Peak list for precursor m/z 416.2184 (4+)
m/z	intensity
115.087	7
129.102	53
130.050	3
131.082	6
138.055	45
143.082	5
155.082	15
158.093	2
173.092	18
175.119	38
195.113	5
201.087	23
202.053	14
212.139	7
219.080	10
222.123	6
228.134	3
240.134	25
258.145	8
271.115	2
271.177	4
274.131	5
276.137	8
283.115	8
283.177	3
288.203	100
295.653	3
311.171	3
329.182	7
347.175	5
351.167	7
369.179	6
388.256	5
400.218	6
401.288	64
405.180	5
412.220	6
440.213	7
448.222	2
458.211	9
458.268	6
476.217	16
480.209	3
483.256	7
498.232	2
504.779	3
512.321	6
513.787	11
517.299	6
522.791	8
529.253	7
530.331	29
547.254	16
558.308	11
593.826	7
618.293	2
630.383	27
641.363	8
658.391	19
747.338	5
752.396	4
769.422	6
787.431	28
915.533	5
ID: AM[Oxidation]KEAAEKEQELLR
Confidence in the match: 0.99
Formula: C69H120N20O25S
Theoretical neutral mass: 1660.8454 Da
Taxon: Homo sapiens
Neutral mass: 1660.844 Da
Matched peaks:
- y1, 175.12
- y2, 288.20
- y3, 401.29
- y4, 530.33
- y5, 658.39
- y6, 787.43
- y7, 915.53
- y7++, 458.27
- y8++, 522.79
- y9++, 558.31
- y10++, 593.83
- b2, 219.08
- b3, 347.18
- b4, 476.22
- b5, 547.25
- b5++, 274.13
- b6, 618.29
- b7, 747.34
- y1-NH3, 158.09
- y2-NH3, 271.18
- y4-H2O, 512.32
- y5-NH3, 641.36
- y6-H2O, 769.42
- y8-H2O++, 513.79
- b2-CH4SO, 155.08
- b3-CH4SO, 283.18
- b4-CH4SO, 412.22
- b4-H2O, 458.21
- b5-CH4SO, 483.26
- a4, 448.22
- precursor-CH4SO++++, 400.22
- internal AA-CO, 115.09
- internal AA, 143.08
- internal EA-CO, 173.09
- internal EA, 201.09
- internal KE-H2O, 240.13
- internal KE, 258.15
- internal M[Oxidation]K, 276.14
- internal KEA-H2O, 311.17
- internal KEA, 329.18
- internal M[Oxidation]KE, 405.18

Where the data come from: The biological material was derived from Homo sapiens. The enzyme used for digestion was trypsin. Fragmentation mode: HCD.